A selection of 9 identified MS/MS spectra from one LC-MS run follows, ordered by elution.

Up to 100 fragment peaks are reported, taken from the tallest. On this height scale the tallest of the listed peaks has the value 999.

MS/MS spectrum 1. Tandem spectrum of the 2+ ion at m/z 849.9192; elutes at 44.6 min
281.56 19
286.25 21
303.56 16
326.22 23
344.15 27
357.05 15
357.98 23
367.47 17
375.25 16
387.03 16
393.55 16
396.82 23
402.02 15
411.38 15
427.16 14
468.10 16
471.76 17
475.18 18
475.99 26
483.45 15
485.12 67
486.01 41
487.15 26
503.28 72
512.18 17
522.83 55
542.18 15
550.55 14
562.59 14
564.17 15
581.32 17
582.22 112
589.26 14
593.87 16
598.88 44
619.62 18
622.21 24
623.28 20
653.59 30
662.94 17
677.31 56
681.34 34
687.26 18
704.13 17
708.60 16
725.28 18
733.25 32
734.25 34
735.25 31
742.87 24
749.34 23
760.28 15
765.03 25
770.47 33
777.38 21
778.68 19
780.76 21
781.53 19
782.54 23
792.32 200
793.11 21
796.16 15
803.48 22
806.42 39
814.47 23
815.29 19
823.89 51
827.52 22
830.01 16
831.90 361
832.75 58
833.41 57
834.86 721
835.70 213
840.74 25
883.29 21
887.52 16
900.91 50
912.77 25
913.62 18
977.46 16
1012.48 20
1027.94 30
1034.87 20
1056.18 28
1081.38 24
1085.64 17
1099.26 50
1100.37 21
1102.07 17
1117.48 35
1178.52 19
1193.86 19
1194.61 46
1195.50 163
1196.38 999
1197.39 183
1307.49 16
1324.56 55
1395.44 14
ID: MTAAQPSETTVGNMVR(+6)
Estimated confidence: firm, 99%
Modified residues: a heavy SILAC label on R16; Elemental formula: C62[13C]6H117N21O25S2; Theoretical neutral mass: 1697.8172 Da; Matched intensity: 31%; Bonds covered: 5 of 15; Protein: Translation initiation factor eIF2B subunit beta (Eif2b2, Q99LD9)
Fragment annotation: 485.12 b5-H2O, 503.28 b5, 582.22 y5 or b6-H2O, 598.88 y11 2+, 681.34 y6, 1012.48 y9, 1081.38 y10-H2O, 1117.48 b11, 1196.38 y11, 1197.39 y11 iso1, 1324.56 y12

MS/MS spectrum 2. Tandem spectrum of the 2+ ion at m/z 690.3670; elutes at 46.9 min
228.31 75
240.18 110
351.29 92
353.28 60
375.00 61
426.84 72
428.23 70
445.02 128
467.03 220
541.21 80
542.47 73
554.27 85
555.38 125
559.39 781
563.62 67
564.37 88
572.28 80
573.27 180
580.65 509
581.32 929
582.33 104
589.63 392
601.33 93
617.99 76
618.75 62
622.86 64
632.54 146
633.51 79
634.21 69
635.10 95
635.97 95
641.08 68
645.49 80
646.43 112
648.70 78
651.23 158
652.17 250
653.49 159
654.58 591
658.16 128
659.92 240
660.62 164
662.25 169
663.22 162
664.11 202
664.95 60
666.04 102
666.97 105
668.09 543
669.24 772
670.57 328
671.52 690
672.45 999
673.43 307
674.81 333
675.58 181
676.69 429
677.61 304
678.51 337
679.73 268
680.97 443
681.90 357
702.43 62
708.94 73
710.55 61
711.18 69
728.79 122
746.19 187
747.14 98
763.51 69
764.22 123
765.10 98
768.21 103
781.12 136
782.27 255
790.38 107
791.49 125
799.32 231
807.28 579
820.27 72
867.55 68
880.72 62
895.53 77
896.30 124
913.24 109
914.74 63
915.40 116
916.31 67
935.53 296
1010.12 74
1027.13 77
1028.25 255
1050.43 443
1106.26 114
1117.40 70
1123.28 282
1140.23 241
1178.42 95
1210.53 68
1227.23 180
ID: SNQDQILNNLSK(+6)
Estimated confidence: firm, 99%
Modified residues: a heavy SILAC label on K12; Elemental formula: C50[13C]6H96N18O22; Theoretical neutral mass: 1378.7148 Da; Matched intensity: 25%; Bonds covered: 8 of 11; Protein: Procollagen C-endopeptidase enhancer 1 (Pcolce, Q61398)
Fragment annotation: 240.18 y2, 353.28 y3, 428.23 b4-NH3, 445.02 b4, 467.03 y4, 573.27 b5, 581.32 y5, 582.33 y5 iso1, 589.63 y10 2+, 680.97 p-H2O 2+, 782.27 b7-NH3, 790.38 y7-NH3, 799.32 b7, 807.28 y7, 895.53 b8-H2O, 896.30 b8-NH3, 913.24 b8, 935.53 y8, 1050.43 y9, 1178.42 y10, 1210.53 b11-NH3

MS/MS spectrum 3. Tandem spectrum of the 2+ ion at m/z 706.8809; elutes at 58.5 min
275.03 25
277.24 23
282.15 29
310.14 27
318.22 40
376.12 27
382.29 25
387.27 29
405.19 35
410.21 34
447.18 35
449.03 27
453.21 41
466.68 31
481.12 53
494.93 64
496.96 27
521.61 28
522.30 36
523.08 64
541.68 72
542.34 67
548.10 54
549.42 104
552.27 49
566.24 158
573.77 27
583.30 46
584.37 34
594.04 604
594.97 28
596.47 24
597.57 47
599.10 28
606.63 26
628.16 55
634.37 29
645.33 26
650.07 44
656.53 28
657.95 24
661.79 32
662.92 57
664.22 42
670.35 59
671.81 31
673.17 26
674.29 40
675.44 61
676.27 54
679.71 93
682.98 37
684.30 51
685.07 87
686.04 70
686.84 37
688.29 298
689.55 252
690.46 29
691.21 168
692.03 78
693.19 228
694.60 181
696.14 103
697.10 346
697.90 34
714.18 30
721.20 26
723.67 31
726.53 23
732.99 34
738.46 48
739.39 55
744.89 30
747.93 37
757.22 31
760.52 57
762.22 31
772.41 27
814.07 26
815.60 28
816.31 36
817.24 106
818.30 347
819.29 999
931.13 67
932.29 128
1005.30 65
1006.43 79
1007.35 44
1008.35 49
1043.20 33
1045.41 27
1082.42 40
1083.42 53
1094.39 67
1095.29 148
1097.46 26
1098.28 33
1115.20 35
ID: FAVYLPPQAESGK(+6)
Estimated confidence: good, 95%
Modified residues: a heavy SILAC label on K13; Elemental formula: C60[13C]6H99N15O19; Theoretical neutral mass: 1411.7443 Da; Matched intensity: 31%; Bonds covered: 4 of 12; Protein: S-formylglutathione hydrolase (Esd, Q9R0P3)
Fragment annotation: 481.12 b4, 566.24 a5, 594.04 b5, 594.97 b5 iso1, 673.17 b6-H2O, 691.21 b6, 692.03 b6 iso1, 819.29 y8, 932.29 y9, 1095.29 y10

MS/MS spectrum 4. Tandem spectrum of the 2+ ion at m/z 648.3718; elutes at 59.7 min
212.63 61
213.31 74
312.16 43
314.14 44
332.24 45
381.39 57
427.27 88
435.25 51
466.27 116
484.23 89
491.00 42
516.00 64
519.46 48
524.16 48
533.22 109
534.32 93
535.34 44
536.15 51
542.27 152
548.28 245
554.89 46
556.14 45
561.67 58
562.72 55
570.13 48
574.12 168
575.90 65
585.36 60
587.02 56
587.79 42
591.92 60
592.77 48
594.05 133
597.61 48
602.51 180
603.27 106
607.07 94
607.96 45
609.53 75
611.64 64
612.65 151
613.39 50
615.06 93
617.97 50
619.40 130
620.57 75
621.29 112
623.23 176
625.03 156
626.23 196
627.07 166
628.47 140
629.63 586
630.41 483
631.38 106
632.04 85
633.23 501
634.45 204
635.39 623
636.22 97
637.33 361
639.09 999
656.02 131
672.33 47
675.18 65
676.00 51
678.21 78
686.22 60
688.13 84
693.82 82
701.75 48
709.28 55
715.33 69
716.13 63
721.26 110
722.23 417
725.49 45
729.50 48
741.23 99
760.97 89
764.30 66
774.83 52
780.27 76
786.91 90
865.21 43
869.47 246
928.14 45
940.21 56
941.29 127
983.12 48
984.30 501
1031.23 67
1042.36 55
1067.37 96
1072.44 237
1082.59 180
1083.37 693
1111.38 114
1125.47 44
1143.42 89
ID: VIVDFSSPNIAK(+6)
Estimated confidence: firm, 99%
Modified residues: a heavy SILAC label on K12; Elemental formula: C53[13C]6H96N14O18; Theoretical neutral mass: 1294.7228 Da; Matched intensity: 36%; Bonds covered: 8 of 11; Protein: Arginine--tRNA ligase, cytoplasmic (Rars1, Q9D0I9)
Fragment annotation: 312.16 b3, 427.27 b4, 542.27 y10 2+, 548.28 y5, 574.12 b5, 635.39 y6, 636.22 y6 iso1, 639.09 p-H2O 2+, 722.23 y7, 869.47 y8, 941.29 b9-H2O, 984.30 y9, 1072.44 b10, 1083.37 y10, 1125.47 b11-H2O, 1143.42 b11

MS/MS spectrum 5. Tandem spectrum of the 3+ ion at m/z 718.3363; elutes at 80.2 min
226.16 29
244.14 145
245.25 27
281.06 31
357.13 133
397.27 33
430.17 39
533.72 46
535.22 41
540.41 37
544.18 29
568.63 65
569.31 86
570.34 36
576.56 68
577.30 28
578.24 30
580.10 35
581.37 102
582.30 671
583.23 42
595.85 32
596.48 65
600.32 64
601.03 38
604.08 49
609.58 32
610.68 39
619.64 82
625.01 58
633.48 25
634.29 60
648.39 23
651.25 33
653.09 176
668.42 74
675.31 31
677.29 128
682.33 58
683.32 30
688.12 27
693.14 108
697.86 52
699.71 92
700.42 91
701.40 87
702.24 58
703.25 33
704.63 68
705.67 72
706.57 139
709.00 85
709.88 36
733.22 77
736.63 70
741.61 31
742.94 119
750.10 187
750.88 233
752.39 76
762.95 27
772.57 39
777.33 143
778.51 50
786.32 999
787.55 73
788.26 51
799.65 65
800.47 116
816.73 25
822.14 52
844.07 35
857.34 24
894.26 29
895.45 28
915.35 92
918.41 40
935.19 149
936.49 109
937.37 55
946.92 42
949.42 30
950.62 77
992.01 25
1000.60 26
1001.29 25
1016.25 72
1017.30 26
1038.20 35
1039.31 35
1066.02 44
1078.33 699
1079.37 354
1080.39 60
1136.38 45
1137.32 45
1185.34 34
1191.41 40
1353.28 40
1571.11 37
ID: YAAC(cam)NAVGQMATDFAPGFQK(+6)
Estimated confidence: firm, 99%
Modified residues: carbamidomethylation on C4 and a heavy SILAC label on K20; Elemental formula: C88[13C]6H139N25O29S2; Theoretical neutral mass: 2151.9813 Da; Matched intensity: 42%; Bonds covered: 11 of 19; Protein: Importin-5 (Ipo5, Q8BKC5)
Fragment annotation: 281.06 y2, 544.18 y10 2+, 569.31 b11 2+, 580.10 b5, 582.30 y5, 583.23 y5 iso1, 619.64 b12 2+, 651.25 b6, 653.09 y6, 677.29 b13 2+, 693.14 y13-H2O 2+, 742.94 y14-H2O 2+, 750.10 b7, 750.88 b14 2+, 777.33 b15-H2O 2+, 786.32 b15 2+, 800.47 y7, 915.35 y8, 935.19 b9, 1016.25 y9, 1017.30 y9 iso1, 1353.28 b13

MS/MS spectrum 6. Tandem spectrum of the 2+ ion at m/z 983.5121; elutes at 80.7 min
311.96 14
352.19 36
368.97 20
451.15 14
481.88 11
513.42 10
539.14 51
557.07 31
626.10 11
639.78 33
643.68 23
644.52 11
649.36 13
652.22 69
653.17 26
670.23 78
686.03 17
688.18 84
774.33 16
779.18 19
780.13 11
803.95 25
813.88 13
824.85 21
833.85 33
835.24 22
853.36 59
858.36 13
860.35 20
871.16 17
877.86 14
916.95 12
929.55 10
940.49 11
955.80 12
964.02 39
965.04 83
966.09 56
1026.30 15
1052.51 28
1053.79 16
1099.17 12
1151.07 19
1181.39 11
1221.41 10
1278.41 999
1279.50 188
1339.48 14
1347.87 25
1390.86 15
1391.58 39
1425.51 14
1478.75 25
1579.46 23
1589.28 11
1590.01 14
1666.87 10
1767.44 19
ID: WLSTSIPEAQWQSSLAR(+6)
Estimated confidence: firm, 99%
Modified residues: a heavy SILAC label on R17; Elemental formula: C82[13C]6H134N24O27; Theoretical neutral mass: 1965.0052 Da; Matched intensity: 67%; Bonds covered: 8 of 16; Protein: Fatty acid synthase (Fasn, P19096)
Fragment annotation: 539.14 y5, 557.07 b5-H2O, 639.78 y11 2+, 670.23 b6-H2O, 688.18 b6, 824.85 y15-H2O 2+, 833.85 y15 2+, 835.24 y7-H2O, 853.36 y7, 1052.51 y9, 1278.41 y11, 1279.50 y11 iso1, 1391.58 y12, 1478.75 y13, 1579.46 y14

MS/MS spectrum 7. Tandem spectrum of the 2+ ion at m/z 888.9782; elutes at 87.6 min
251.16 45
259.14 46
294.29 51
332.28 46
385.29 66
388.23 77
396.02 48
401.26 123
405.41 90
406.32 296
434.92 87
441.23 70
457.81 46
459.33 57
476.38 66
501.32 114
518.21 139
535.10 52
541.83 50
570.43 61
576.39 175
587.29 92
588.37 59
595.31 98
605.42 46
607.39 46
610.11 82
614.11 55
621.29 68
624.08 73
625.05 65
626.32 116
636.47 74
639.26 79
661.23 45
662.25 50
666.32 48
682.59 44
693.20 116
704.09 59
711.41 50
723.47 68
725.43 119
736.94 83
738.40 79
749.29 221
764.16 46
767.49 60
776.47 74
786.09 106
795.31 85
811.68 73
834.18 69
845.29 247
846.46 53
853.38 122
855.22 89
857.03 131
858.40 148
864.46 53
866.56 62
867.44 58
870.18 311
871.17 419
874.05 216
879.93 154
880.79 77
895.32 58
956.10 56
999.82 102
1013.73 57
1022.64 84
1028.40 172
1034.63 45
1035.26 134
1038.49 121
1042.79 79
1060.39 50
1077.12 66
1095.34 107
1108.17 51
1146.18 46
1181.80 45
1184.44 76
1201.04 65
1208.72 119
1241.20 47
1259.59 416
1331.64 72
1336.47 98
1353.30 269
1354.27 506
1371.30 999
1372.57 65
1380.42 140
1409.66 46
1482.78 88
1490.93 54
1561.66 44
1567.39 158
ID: ILGLGDLGC(cam)NGMGIPVGK(+6)
Estimated confidence: firm, 99%
Modified residues: carbamidomethylation on C9 and a heavy SILAC label on K18; Elemental formula: C70[13C]6H131N21O23S2; Theoretical neutral mass: 1775.9369 Da; Matched intensity: 13%; Bonds covered: 6 of 17; Protein: NADP-dependent malic enzyme (Me1, P06801)
Fragment annotation: 388.23 y4-H2O, 406.32 y4, 501.32 y5-H2O, 576.39 y6, 711.41 a8, 879.93 p-H2O 2+, 1038.49 y10, 1095.34 y11, 1184.44 b12-NH3, 1208.72 y12, 1380.42 y14

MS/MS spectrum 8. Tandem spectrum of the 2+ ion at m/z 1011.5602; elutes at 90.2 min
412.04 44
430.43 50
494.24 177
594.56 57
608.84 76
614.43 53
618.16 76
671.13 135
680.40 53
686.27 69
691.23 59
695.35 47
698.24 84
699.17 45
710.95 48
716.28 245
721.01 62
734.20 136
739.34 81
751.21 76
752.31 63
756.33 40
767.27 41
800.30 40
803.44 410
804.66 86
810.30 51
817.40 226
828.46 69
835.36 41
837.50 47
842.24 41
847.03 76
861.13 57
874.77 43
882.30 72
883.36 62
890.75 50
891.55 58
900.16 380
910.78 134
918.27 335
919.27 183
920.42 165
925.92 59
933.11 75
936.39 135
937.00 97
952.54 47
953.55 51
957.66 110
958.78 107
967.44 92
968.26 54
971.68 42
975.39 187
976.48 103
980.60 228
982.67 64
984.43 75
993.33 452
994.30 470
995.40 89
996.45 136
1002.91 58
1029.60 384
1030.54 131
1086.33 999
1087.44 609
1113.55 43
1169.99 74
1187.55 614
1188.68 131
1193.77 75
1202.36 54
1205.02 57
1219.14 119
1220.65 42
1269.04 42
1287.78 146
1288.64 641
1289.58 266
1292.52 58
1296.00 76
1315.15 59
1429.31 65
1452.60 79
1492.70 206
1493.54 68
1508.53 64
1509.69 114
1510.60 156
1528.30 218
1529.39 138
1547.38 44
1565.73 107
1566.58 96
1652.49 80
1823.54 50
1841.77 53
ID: ALGGASGGYTTGPEPLVSLLR(+6)
Estimated confidence: good, 90%
Modified residues: a heavy SILAC label on R21; Elemental formula: C83[13C]6H146N24O29; Theoretical neutral mass: 2021.0889 Da; Matched intensity: 37%; Bonds covered: 8 of 20; Protein: 2-amino-3-ketobutyrate coenzyme A ligase, mitochondrial (Gcat, O88986)
Fragment annotation: 494.24 y4, 716.28 b9-H2O, 734.20 b9, 803.44 y7, 835.36 b10, 918.27 b11-H2O, 919.27 b11-H2O iso1, 936.39 b11, 975.39 b12-H2O, 976.48 b12-H2O iso1, 993.33 b12, 1029.60 y9, 1030.54 y9 iso1, 1187.55 y11, 1188.68 y11 iso1, 1288.64 y12, 1289.58 y12 iso1, 1510.60 b17-H2O, 1565.73 y15, 1566.58 y15 iso1, 1841.77 b20

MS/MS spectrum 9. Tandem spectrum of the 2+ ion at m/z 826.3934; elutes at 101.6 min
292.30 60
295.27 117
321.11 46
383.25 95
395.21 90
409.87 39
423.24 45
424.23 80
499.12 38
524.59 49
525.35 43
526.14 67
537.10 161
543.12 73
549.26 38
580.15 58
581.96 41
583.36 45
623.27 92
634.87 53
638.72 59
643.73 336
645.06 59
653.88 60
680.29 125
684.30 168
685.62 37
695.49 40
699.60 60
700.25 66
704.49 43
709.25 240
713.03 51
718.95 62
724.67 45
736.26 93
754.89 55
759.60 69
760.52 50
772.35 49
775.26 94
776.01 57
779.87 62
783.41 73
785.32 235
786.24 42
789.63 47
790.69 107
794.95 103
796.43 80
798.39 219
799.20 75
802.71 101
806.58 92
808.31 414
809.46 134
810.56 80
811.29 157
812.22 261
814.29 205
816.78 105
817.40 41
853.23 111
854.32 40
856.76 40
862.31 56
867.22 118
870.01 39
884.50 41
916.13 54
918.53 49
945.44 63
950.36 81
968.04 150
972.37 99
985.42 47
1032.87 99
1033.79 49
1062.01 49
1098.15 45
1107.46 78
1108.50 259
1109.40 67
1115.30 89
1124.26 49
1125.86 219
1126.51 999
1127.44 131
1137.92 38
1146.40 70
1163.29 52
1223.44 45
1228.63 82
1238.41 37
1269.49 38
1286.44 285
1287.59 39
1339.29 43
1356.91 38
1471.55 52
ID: AYMC(cam)PLMTFIEGGR(+6)
Estimated confidence: firm, 99%
Modified residues: carbamidomethylation on C4 and a heavy SILAC label on R14; Elemental formula: C66[13C]6H112N18O20S3; Theoretical neutral mass: 1650.7664 Da; Matched intensity: 40%; Bonds covered: 12 of 13; Protein: SEC24 homolog C, COPII coat complex component (Sec24c, G3X972)
Fragment annotation: 295.27 y3, 424.23 y4, 526.14 b4, 537.10 y5, 623.27 b5, 643.73 y11 2+, 684.30 y6, 709.25 y12 2+, 736.26 b6, 785.32 y7, 786.24 y7 iso1, 790.69 y13 2+, 867.22 b7, 950.36 b8-H2O, 1108.50 y10-H2O, 1115.30 b9, 1126.51 y10, 1127.44 y10 iso1, 1228.63 b10, 1269.49 y11-NH3, 1286.44 y11, 1287.59 y11 iso1, 1471.55 b13

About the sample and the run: Species sampled: Mus musculus. Sample conditions: strain: TtT/GF; material: cultured cells; silac mix: vehicle (light) and SB431542 TGFβ receptor I inhibitor (heavy); fraction: fraction 10. The protein sample was treated with trypsin for digestion. For these measurements the instrument was LTQ Orbitrap. Fragments were measured at unit resolution, so match them within 0.5 m/z.